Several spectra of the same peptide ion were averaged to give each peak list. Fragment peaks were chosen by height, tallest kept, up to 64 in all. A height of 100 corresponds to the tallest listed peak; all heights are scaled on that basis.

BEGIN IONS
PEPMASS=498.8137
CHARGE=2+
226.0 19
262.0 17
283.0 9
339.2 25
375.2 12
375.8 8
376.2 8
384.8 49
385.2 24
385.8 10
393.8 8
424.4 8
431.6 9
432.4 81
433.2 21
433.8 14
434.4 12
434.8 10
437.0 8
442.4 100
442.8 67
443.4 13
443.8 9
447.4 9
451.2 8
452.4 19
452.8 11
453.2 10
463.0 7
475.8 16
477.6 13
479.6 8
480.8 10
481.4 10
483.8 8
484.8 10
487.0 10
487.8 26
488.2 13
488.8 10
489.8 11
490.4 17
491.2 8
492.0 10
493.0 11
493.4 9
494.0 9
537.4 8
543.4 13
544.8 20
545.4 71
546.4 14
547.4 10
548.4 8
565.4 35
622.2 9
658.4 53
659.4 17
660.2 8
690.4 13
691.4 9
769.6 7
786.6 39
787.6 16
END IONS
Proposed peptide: LPQLIGLSR, 0.99
Mods: none
Chemical formula: C45H81N13O12
Calculated mass: 995.6128 Da
Bond coverage: 7 of 8
Fragment matches: 262.0 [y2]; 375.2 [y3]; 432.4 [y4]; 545.4 [y5]; 658.4 [y6]; 786.6 [y7]; 442.4 [y8++]; 339.2 [b3]; 452.4 [b4]; 565.4 [b5]; 769.6 [y7-NH3]; 489.8 [p-H2O++]; 433.2 [y4 13C]; 546.4 [y5 13C]; 659.4 [y6 13C]; 787.6 [y7 13C]

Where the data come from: Origin (species): Danio rerio. The fragments were produced by CID. Fragment tolerance: 0.5 m/z.